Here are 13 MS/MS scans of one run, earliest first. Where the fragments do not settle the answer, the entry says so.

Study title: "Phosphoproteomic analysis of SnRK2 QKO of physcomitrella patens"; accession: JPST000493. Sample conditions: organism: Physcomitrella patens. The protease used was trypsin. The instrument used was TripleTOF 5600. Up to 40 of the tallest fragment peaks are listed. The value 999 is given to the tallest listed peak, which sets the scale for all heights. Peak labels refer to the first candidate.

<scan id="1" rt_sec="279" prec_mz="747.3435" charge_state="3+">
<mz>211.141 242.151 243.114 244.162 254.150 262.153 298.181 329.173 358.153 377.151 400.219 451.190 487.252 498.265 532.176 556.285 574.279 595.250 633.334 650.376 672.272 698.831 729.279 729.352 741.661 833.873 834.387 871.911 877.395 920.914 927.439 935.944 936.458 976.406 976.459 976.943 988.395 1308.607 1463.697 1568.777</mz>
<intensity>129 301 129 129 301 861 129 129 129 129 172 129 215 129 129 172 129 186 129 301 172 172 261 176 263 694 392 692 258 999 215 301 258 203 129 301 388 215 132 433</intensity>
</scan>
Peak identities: 262.153 -> y2 +SR | 672.272 -> y12^2 | 833.873 -> y15^2 +PIL | 877.395 -> y16^2 +S | 920.914 -> y17^2 +S | 400.219 -> b4 | 487.252 -> b5 +S | 574.279 -> b6 +S | 988.395 -> y10-H3PO4 | 1568.777 -> y15-H3PO4 | 871.911 -> y17-H3PO4^2 | 935.944 -> y18-H3PO4^2 | 976.406 -> y18-NH3^2 | 254.150 -> b3-H2O | 244.162 -> a3 | 741.661 -> precursor-NH3^3 | 242.151 -> internal LQ
Sequence: ASLQSSPILTRPSGS[+79.9663]GEDDSR
Probability: 75%
Other possibilities: ASLQSSPILTRPS[+79.9663]GSGEDDSR, probability 15%
Same sequence; the site is what is uncertain.

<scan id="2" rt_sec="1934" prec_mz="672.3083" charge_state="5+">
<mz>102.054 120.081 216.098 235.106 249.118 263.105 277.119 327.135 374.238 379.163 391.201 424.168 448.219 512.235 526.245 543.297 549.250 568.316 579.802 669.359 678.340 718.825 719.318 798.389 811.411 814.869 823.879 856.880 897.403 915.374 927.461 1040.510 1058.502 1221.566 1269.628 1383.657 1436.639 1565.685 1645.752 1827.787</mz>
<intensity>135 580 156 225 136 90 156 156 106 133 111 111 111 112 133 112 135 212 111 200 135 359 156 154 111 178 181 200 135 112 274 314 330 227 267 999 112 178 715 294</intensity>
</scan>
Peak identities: 374.238 -> y3 +QVK | 568.316 -> y5 +GH | 669.359 -> y6 +T | 927.461 -> y8 +EE | 1058.502 -> y9 +M | 1221.566 -> y10 +Y | 1436.639 -> y12 +SQ | 718.825 -> y12^2 | 1565.685 -> y13 +E | 856.880 -> y14^2 +F | 1827.787 -> y15 +D | 543.297 -> b4 | 1040.510 -> b8 | 1269.628 -> b10 +TQ | 1383.657 -> b11 +N | 1645.752 -> b13 +FD | 549.250 -> b13^3 | 391.201 -> y7-NH3^2 | 811.411 -> b6-NH3 | 814.869 -> b13-NH3^2 | 216.098 -> internal SQ | 277.119 -> internal FE | 379.163 -> internal SQY | 102.054 -> immonium E | 120.081 -> immonium F
Sequence: RKEEERPDTQNFDFESQYMEETGHQVK
Probability: 99%
Other possibilities: none

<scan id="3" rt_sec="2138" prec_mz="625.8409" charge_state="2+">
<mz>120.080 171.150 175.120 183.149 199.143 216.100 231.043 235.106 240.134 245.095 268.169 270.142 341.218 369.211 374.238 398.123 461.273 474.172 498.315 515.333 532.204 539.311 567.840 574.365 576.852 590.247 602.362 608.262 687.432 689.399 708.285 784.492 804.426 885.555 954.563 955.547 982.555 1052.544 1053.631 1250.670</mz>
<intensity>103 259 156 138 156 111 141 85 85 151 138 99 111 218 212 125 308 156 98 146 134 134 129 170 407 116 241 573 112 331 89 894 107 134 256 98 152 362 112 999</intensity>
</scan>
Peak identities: 374.238 -> y4 | 461.273 -> y5 +S | 574.365 -> y6 +L | 687.432 -> y7 +I | 784.492 -> y8 +P | 885.555 -> y9 +T | 1052.544 -> y10 +S[+79.9663] | 199.143 -> b2 +VV | 954.563 -> y10-H3PO4 | 1053.631 -> y11-H3PO4 | 268.169 -> b3-H3PO4 | 369.211 -> b4-H3PO4 | 171.150 -> a2 | 576.852 -> precursor-H3PO4^2 | 1250.670 -> precursor | 216.100 -> internal SGA
Sequence: VVS[+79.9663]TPILSGAVK
Probability: 85%
Other possibilities: VVST[+79.9663]PILSGAVK, probability 15%
Same sequence; the site is what is uncertain.

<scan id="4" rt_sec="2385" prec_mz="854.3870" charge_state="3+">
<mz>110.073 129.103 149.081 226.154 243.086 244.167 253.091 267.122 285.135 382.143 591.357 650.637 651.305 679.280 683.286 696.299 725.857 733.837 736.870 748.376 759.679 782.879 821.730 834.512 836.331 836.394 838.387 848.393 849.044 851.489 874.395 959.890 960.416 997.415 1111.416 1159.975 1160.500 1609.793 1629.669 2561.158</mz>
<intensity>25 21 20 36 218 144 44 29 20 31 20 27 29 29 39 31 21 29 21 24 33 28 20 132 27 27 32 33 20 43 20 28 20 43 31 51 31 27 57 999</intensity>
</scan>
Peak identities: 244.167 -> y2 +PK | 834.512 -> y8 | 725.857 -> y13^2 | 782.879 -> y14^2 +N | 253.091 -> b2 +HD | 382.143 -> b3 +E | 696.299 -> b6 +NSL | 997.415 -> b8 +WD | 129.103 -> y1-H2O | 226.154 -> y2-H2O | 679.280 -> b6-NH3 | 1629.669 -> b14-H3PO4 | 821.730 -> precursor-H3PO4^3 | 848.393 -> precursor-H2O^3 | 2561.158 -> precursor | 591.357 -> internal PPLSPV | 110.073 -> immonium H
Sequence: HDENSLWDNPSHQS[+79.9663]PPLSPVPK
Probability: 80%
Other possibilities: HDENSLWDNPS[+79.9663]HQSPPLSPVPK, probability 10%
Same sequence; the site is what is uncertain.

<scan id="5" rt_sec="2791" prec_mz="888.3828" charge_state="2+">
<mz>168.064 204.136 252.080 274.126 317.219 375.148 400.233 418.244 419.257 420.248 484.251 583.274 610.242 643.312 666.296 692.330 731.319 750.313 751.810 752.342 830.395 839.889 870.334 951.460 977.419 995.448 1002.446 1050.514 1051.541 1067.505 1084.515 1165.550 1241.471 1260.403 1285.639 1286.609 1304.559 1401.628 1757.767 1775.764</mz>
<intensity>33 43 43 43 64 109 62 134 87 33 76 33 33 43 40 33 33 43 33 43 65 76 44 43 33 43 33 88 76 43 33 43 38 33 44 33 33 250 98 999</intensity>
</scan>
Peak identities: 204.136 -> y2 +GK | 317.219 -> y3 +L | 1050.514 -> y9 | 1304.559 -> y11 +SS[+79.9663] | 1401.628 -> y12 +P | 375.148 -> b4 | 1775.764 -> precursor
Sequence: SGETPSS[+79.9663]PC[+57.0215]TFEVLGK
Probability: 75%
Other possibilities: SGETPS[+79.9663]SPC[+57.0215]TFEVLGK, probability 15%
Same sequence; the site is what is uncertain.

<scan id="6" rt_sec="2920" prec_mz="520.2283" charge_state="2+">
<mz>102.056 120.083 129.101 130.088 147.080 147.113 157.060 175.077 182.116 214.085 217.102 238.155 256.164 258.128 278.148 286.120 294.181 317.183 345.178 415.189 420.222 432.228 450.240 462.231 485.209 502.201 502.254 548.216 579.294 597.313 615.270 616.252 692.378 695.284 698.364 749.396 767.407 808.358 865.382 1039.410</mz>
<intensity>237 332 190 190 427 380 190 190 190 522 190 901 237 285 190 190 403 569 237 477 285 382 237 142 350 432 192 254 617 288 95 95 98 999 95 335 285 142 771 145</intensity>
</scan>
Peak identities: 147.113 -> y1 +K | 294.181 -> y2 +F | 548.216 -> y4 +S[+79.9663]S | 695.284 -> y5 +F | 808.358 -> y6 +L | 865.382 -> y7 +G | 345.178 -> b4 | 129.101 -> y1-H2O | 130.088 -> y1-NH3 | 450.240 -> y4-H3PO4 | 597.313 -> y5-H3PO4 | 767.407 -> y7-H3PO4 | 157.060 -> b2-H2O | 214.085 -> b3-H2O | 317.183 -> a4 | 120.083 -> immonium F
Sequence: SSGLFS[+79.9663]SFK
Probability: 60%
Other possibilities: SSGLFSS[+79.9663]FK, probability 40%
Same sequence; the site is what is uncertain.

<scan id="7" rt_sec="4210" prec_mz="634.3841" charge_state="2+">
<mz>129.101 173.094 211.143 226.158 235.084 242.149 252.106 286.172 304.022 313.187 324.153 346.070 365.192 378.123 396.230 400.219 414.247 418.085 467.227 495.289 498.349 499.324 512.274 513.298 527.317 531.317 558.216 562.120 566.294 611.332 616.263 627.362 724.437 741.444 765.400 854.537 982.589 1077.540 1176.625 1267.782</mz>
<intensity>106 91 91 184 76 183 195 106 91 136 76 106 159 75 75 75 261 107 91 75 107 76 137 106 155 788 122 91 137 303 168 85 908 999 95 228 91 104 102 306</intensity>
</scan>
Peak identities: 531.317 -> y5 | 741.444 -> y7 +PI | 854.537 -> y8 +I | 982.589 -> y9 +Q | 173.094 -> b2 +TA | 286.172 -> b3 +I | 527.317 -> b5 +QI | 513.298 -> y5-H2O | 627.362 -> y6-NH3 | 724.437 -> y7-NH3 | 396.230 -> b4-H2O | 499.324 -> a5 | 211.143 -> internal IP | 242.149 -> internal IQ | 313.187 -> internal AIQ | 400.219 -> internal PKSS
Sequence: TAIQIPIPKSSL
Probability: 90%
Other possibilities: none
Likely co-fragmented peptide: NHLFVPGPTNVPEPILR (3+, m/z 634.02): 252.106 -> b2 | 365.192 -> b3 | 611.332 -> b5 | 765.400 -> b7 | 1077.540 -> b10

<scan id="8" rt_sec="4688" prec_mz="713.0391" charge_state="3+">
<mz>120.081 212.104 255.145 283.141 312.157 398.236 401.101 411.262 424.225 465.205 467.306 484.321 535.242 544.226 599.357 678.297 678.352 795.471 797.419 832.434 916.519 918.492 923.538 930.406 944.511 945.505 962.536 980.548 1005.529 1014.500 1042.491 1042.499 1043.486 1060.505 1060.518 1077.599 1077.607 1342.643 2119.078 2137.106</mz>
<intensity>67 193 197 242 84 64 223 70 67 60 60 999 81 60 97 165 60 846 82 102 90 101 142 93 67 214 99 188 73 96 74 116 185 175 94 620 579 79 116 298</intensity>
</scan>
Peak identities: 484.321 -> y4 | 599.357 -> y5 +D | 795.471 -> y7 +PV | 398.236 -> y7^2 | 923.538 -> y9 +GA | 980.548 -> y10 +G | 1077.607 -> y11 +P | 1060.505 -> b9 | 1342.643 -> b13 | 467.306 -> y4-NH3 | 424.225 -> b4-NH3 | 930.406 -> b8-NH3 | 465.205 -> b8-H2O^2 | 962.536 -> b9-H3PO4 | 1042.499 -> b9-H2O | 1043.486 -> b9-NH3 | 2137.106 -> precursor | 212.104 -> internal PGG | 283.141 -> internal PGGA | 312.157 -> internal PVD
Sequence: QPSKEPS[+79.9663]LIPGGAPVDPLVR
Probability: 60%
Other possibilities: QPS[+79.9663]KEPSLIPGGAPVDPLVR, probability 25%
Same sequence; the site is what is uncertain.

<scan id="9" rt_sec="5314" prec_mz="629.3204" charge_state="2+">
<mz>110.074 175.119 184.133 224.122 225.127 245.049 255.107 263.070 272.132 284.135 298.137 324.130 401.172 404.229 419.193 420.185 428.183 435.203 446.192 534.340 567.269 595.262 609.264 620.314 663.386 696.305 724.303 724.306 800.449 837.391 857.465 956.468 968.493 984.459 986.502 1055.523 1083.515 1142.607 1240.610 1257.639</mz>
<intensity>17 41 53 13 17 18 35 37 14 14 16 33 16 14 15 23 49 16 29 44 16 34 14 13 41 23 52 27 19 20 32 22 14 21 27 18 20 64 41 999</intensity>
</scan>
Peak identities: 175.119 -> y1 +R | 534.340 -> y4 +LFV | 663.386 -> y5 +E | 800.449 -> y6 +H | 857.465 -> y7 +G | 986.502 -> y8 +E | 1142.607 -> y9 +R | 272.132 -> b2 +DR | 401.172 -> b3 +E | 595.262 -> b5 +GH | 298.137 -> b5^2 | 724.303 -> b6 +E | 837.391 -> b7 +L | 419.193 -> b7^2 | 984.459 -> b8 +F | 1083.515 -> b9 +V | 404.229 -> y3-NH3 | 968.493 -> y8-H2O | 255.107 -> b2-NH3 | 696.305 -> a6 | 1055.523 -> a9 | 620.314 -> precursor-H2O^2 | 1257.639 -> precursor | 324.130 -> internal EGH | 110.074 -> immonium H
Sequence: DREGHELFVR
Probability: 99%
Other possibilities: none

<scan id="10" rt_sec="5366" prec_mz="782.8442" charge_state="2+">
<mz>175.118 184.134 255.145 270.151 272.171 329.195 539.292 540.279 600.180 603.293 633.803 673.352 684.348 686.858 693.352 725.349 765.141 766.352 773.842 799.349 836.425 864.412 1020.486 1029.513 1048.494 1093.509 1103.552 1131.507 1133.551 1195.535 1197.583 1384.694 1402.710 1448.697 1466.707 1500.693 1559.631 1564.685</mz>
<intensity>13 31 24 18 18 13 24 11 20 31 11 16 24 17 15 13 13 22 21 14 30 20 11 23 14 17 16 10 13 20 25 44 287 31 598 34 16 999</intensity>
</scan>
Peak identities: 175.118 -> y1 +R | 272.171 -> y2 +P | 603.293 -> y5 +PSM[+15.9949] | 766.352 -> y6 +Y | 1197.583 -> y10 | 799.349 -> b7 | 255.145 -> y2-NH3 | 539.292 -> y5-CH4SO | 1093.509 -> y9-NH3 | 633.803 -> y11-H3PO4^2 | 864.412 -> b8-H3PO4 | 1048.494 -> b10-H3PO4 | 1195.535 -> b11-H3PO4 | 773.842 -> precursor-H2O^2 | 1564.685 -> precursor
Sequence: SLS[+79.9663]SSTRYPSM[+15.9949]PR
Probability: 45%
Other possibilities: S[+79.9663]LSSSTRYPSM[+15.9949]PR, probability 25%; SLSS[+79.9663]STRYPSM[+15.9949]PR, probability 15%
Same sequence; the site is what is uncertain.

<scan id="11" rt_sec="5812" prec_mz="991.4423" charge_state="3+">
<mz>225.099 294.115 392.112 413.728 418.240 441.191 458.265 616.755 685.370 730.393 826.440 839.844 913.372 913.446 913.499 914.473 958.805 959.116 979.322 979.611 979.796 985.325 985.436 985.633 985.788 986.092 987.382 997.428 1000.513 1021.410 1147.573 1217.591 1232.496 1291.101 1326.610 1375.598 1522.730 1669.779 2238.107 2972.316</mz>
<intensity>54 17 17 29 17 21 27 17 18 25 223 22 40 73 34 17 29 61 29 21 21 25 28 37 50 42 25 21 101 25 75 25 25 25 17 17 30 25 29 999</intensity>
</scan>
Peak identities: 458.265 -> y4 | 826.440 -> y8 | 413.728 -> y8^2 | 1000.513 -> y10 +SS | 1147.573 -> y11 +F | 1522.730 -> y14 +NNF | 1669.779 -> y15 +F | 1217.591 -> y25^2 | 1291.101 -> y26^2 +F | 225.099 -> b2 +SH | 1232.496 -> b13 | 616.755 -> b13^2 | 839.844 -> b17^2 | 913.372 -> b18^2 +F | 294.115 -> b3-H3PO4 | 441.191 -> b4-H3PO4 | 1021.410 -> b20-H2O^2 | 985.436 -> precursor-H2O^3 | 2972.316 -> precursor
Sequence: SHS[+79.9663]FGGGGSAGLHAFNNFFSSPPSSPVSR
Probability: 75%
Other possibilities: S[+79.9663]HSFGGGGSAGLHAFNNFFSSPPSSPVSR, probability 10%; SHSFGGGGS[+79.9663]AGLHAFNNFFSSPPSSPVSR, probability 5%
Same sequence; the site is what is uncertain.

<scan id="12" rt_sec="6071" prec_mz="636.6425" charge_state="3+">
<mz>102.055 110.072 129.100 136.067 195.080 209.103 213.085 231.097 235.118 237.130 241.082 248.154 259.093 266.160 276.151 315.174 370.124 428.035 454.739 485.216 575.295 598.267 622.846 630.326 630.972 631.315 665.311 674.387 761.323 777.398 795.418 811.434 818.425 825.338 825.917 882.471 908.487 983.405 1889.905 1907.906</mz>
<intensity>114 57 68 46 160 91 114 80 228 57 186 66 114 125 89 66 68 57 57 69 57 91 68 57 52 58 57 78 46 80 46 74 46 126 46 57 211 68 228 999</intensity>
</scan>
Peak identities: 575.295 -> y5 | 811.434 -> y7 +HV | 908.487 -> y8 +P | 454.739 -> y8^2 | 622.846 -> y11^2 +AHK | 259.093 -> b2 +EE | 241.082 -> b2-H2O | 370.124 -> b3-H2O | 983.405 -> b8-NH3 | 102.055 -> a1 | 231.097 -> a2 | 630.972 -> precursor-NH3^3 | 1907.906 -> precursor | 485.216 -> internal EFAH | 110.072 -> immonium H
Sequence: EEEEFAHKPHVGKEEL
Probability: 90%
Other possibilities: none

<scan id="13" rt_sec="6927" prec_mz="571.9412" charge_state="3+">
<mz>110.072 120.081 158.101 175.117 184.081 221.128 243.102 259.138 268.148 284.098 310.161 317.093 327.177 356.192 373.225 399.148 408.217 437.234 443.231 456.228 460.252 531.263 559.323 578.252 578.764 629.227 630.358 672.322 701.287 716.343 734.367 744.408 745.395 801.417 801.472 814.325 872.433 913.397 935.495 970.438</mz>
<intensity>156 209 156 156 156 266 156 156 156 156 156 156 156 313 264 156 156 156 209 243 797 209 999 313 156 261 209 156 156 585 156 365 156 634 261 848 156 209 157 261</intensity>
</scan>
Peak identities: 175.117 -> y1 +R | 373.225 -> y3 +PT | 460.252 -> y4 +S | 559.323 -> y5 +V | 630.358 -> y6 +A | 744.408 -> y7 +N | 801.417 -> y8 +G | 814.325 -> b7 | 913.397 -> b8 +V | 578.252 -> b11^2 +GNA | 259.138 -> y2-NH3 | 356.192 -> y3-NH3 | 443.231 -> y4-NH3 | 327.177 -> b3-H3PO4 | 531.263 -> b5-H3PO4 | 716.343 -> b7-H3PO4 | 399.148 -> b7-NH3^2 | 408.217 -> b8-H3PO4^2 | 872.433 -> b9-H3PO4 | 120.081 -> immonium F
Sequence: TRS[+79.9663]FGANVGNAVSPTR
Probability: 60%
Other possibilities: T[+79.9663]RSFGANVGNAVSPTR, probability 40%
Same sequence; the site is what is uncertain.